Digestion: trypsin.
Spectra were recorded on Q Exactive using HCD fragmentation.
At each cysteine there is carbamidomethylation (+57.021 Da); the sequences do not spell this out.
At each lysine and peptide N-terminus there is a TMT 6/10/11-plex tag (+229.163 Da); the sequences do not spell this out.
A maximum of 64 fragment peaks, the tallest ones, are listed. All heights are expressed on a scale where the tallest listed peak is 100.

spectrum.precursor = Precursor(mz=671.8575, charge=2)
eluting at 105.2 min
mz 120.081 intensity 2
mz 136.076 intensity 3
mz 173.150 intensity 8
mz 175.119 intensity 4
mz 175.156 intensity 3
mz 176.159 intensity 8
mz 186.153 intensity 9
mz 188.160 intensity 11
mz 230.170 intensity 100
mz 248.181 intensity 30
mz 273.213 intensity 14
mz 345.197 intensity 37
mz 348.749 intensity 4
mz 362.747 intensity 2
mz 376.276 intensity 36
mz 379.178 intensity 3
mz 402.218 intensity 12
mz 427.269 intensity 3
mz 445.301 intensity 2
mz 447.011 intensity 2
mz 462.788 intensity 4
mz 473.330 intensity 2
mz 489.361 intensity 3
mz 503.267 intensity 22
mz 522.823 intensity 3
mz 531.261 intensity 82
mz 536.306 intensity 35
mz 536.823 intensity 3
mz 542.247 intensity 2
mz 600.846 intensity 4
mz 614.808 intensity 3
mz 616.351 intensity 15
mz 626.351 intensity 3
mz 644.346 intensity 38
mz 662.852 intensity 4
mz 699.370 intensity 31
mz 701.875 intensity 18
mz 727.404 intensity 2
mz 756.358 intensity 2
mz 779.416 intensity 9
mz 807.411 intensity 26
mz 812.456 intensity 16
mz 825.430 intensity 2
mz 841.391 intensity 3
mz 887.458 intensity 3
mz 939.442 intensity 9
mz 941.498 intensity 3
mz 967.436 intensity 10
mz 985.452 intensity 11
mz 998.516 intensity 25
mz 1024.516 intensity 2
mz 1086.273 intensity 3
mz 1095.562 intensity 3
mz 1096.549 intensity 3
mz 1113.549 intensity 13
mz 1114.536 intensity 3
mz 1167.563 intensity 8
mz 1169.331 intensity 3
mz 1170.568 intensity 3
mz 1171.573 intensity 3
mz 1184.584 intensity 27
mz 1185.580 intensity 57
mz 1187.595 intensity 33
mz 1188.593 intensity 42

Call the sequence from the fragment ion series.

The precursor's neutral mass is 1341.700 Da, given m/z 671.8575 and charge 2+.

For the y series, read from the C-terminus and start from water plus a proton (19.018):
y1 376.276: +357.258 = K(+229.16)
y2 536.306: +160.030 = C(+57.02)
y3 699.370: +163.064 = Y
y4 812.456: +113.086 = L/I
y5 941.498: +129.042 = E
y6 998.516: +57.018 = G
MH+ - last y ion: 344.19 = D with the terminal +229.16

Reading from the N-terminal end, the b series starts at a proton (1.007):
b1 345.197: +344.190 = D with the terminal +229.16
b2 402.218: +57.021 = G
b3 531.261: +129.043 = E
b4 644.346: +113.085 = L/I
b5 807.411: +163.065 = Y
b6 967.436: +160.025 = C(+57.02)
Between the last b ion and the whole peptide (MH+ - H2O): 357.26 = K(+229.16)

The peptide matched here is DGEIYCK; its mass is calculated as 1341.700 Da. The ladders do not distinguish L from I.

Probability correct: 85%
Alternatives: DGELYCK (10%)
Identified fragments (first sequence): imm. Y = 136.076, tag ion = 230.170, b1 = 345.197, y1 = 376.276, b2 = 402.218, a3 = 503.267, b3 = 531.261, y2 = 536.306, a4 = 616.351, b4 = 644.346, p-H2O^2 = 662.852, y3 = 699.370, a5 = 779.416, b5 = 807.411, y4 = 812.456, a6 = 939.442, y5 = 941.498, b6 = 967.436, y6 = 998.516